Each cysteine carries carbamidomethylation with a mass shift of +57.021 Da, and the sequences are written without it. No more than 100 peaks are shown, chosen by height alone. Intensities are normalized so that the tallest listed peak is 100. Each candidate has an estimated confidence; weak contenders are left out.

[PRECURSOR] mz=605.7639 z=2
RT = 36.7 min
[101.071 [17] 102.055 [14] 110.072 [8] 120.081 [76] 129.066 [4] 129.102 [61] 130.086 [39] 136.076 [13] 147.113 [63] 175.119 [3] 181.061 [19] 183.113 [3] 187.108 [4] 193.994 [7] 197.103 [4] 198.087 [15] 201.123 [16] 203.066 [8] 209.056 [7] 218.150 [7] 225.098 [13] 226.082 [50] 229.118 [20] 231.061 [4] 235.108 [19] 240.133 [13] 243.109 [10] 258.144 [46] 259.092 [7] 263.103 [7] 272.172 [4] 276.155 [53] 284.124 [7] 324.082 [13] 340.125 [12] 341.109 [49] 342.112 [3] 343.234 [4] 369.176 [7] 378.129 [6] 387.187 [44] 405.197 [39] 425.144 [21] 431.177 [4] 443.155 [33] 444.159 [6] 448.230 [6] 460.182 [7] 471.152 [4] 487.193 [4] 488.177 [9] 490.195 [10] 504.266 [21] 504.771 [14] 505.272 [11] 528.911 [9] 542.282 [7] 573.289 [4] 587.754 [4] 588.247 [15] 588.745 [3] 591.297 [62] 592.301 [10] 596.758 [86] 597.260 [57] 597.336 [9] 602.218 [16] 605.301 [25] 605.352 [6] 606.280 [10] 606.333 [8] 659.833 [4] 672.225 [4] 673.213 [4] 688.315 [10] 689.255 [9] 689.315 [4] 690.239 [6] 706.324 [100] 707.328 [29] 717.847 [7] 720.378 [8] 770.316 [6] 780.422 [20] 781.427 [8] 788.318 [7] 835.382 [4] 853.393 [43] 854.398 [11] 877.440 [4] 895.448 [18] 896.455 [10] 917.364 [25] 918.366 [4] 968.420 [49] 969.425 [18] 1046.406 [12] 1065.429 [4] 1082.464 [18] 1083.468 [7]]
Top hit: QNDFN[+0.9840]SVEEK [0.99]
Mods: deamidation on N5 | Theoretical neutral mass: 1209.5150 Da | Cleavages seen: 9 of 9 | Protein match: Complement component C7 (C7, P10643) | Taxon: Homo sapiens
Fragment assignments: 101.071 is a1; 102.055 is immonium E; 120.081 is immonium F; 129.102 is y1-H2O; 130.086 is y1-NH3; 147.113 is y1; 187.108 is SV internal; 201.123 is VE-CO internal; 203.066 is N[+0.9840]S internal; 225.098 is b2-H2O; 226.082 is b2-NH3; 229.118 is VE internal; 235.108 is DF-CO internal; 243.109 is b2; 258.144 is y2-H2O; 259.092 is EE internal; 263.103 is DF internal; 276.155 is y2; 340.125 is b3-H2O; 341.109 is b3-NH3; 342.112 is b3-NH3 isotope; 378.129 is DFN[+0.9840] internal; 387.187 is y3-H2O; 405.197 is y3; 431.177 is N[+0.9840]SVE internal; 487.193 is b4-H2O; 488.177 is b4-NH3; 504.266 is y4; 505.272 is y4 isotope; 573.289 is y5-H2O; 591.297 is y5; 592.301 is y5 isotope; 596.758 is precursor-H2O++; 597.260 is precursor-H2O++ isotope; 602.218 is b5-H2O; 688.315 is y6-H2O; 689.255 is b6-H2O; 689.315 is y6-H2O isotope; 690.239 is b6-NH3; 706.324 is y6; 707.328 is y6 isotope; 788.318 is b7-H2O; 835.382 is y7-H2O; 853.393 is y7; 854.398 is y7 isotope; 917.364 is b8-H2O; 918.366 is b8-H2O isotope; 968.420 is y8; 969.425 is y8 isotope; 1046.406 is b9-H2O; 1065.429 is y9-NH3; 1082.464 is y9; 1083.468 is y9 isotope

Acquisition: Organism: Homo sapiens. Protein digestion was performed with trypsin. Note that fragmentation was by HCD.